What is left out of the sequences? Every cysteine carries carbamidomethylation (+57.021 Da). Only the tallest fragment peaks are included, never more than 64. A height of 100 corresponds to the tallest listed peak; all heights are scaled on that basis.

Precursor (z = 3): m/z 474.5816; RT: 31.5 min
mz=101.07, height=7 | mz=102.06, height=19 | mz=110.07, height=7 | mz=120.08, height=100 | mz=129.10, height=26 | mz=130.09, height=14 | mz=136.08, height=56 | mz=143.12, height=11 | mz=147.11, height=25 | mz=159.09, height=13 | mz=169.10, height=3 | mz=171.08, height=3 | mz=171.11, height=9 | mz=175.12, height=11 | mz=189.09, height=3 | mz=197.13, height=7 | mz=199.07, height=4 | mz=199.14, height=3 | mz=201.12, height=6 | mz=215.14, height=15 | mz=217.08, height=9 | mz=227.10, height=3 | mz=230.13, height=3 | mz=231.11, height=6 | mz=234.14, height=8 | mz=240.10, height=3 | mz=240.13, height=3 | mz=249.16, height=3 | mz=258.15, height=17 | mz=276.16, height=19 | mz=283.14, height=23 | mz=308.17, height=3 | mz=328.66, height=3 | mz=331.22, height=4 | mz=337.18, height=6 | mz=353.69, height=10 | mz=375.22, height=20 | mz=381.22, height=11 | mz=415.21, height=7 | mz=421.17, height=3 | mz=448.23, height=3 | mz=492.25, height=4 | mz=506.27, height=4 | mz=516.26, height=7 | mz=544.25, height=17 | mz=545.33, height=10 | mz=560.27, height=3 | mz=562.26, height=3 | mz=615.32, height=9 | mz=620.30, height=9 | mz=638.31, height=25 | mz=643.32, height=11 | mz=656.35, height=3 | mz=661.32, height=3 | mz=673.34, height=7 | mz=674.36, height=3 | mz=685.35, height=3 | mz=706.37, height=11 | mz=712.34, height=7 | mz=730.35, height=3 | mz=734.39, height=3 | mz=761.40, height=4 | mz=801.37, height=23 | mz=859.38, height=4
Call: EFREVSEAVVEK
Posterior probability: 99%
Other possibilities: n/a
Mods: none | Formula: C62H100N16O22 | Theoretical neutral mass: 1420.7198 Da | Mass error: +2.2 ppm | Explained intensity: 53% | Backbone bonds with an ion: 6 of 11 | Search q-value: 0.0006
Ion assignments: 147.11 y1, 276.16 y2, 375.22 y3, 545.33 y5, 761.40 y7, 562.26 b4, 638.31 b11^2, 129.10 y1-H2O, 130.09 y1-NH3, 258.15 y2-H2O, 415.21 b3-H2O, 544.25 b4-H2O, 643.32 b5-H2O, 730.35 b6-H2O, 102.06 a1, 143.12 internal AV-CO, 171.11 internal AV, 189.09 internal SE-CO, 199.07 internal SE-H2O, 199.14 internal VV, 217.08 internal SE, 120.08 immonium F

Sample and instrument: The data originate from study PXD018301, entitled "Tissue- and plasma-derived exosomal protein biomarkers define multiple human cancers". Species in the dataset: Homo sapiens and Mus musculus. The study profiles the proteome of exosomes and exomeres from cancer cell lines, tissue explants, plasma and other bodily fluids to find pan-exosome markers and cancer-specific exosomal protein biomarkers. Sample details: strain: AsPC-1 (pancreatic cancer cell line); material: exosomes from cell culture supernatant; extract: sequential ultracentrifugation, tryptic digest. The proteins had been digested by trypsin. Note that fragmentation was by HCD.